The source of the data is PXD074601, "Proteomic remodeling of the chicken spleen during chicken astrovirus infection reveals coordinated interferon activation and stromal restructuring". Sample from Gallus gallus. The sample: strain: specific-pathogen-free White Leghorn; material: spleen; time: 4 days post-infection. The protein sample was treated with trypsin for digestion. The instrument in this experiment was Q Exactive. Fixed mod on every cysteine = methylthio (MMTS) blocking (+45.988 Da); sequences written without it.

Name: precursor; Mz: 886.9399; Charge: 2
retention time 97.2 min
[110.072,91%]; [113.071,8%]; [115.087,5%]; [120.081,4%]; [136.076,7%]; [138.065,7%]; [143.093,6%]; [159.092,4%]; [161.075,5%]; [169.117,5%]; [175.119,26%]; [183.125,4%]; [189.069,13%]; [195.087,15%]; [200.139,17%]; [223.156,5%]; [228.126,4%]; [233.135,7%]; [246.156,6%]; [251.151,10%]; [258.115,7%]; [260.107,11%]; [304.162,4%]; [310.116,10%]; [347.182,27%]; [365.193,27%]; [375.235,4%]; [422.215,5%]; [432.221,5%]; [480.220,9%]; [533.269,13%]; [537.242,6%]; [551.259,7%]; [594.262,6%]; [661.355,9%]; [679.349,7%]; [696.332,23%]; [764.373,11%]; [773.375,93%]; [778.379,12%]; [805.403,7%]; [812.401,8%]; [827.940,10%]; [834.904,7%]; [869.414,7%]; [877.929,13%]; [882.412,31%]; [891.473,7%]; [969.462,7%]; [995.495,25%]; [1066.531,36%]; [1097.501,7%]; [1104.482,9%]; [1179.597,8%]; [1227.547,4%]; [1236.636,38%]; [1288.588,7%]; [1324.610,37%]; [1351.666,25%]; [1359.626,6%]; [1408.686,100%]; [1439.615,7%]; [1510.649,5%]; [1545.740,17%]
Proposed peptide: NLHGDGLALWYTQER
ID confidence: almost certain, 99%
Close rivals: none
Mods: none
Precursor error: +0.6 ppm
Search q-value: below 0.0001
Protein match: Lectin, mannose binding 2 (LMAN2, A0A8V0YDP4)
Observed mass: 1771.865 Da
Residues the ladder does not order: N1-L2
Fragment assignments: 110.072 -> immonium H | 136.076 -> immonium Y | 159.092 -> immonium W | 175.119 -> y1+ | 195.087 -> internal-HG | 200.139 -> a2+ | 223.156 -> internal-LH-CO | 251.151 -> internal-LH | 304.162 -> y2+ | 310.116 -> internal-HGD | 347.182 -> b3-H2O+ | 365.193 -> b3+ | 422.215 -> b4+ | 432.221 -> y3+ | 533.269 -> y4+ | 537.242 -> b5+ | 594.262 -> b6+ | 696.332 -> y5+ | 764.373 -> y13-H2O++ | 773.375 -> y13++ | 778.379 -> b8+ | 877.929 -> prec-H2O++ | 882.412 -> y6+ | 891.473 -> b9+ | 995.495 -> y7+ | 1066.531 -> y8+ | 1236.636 -> y10+ | 1351.666 -> y11+ | 1408.686 -> y12+ | 1545.740 -> y13+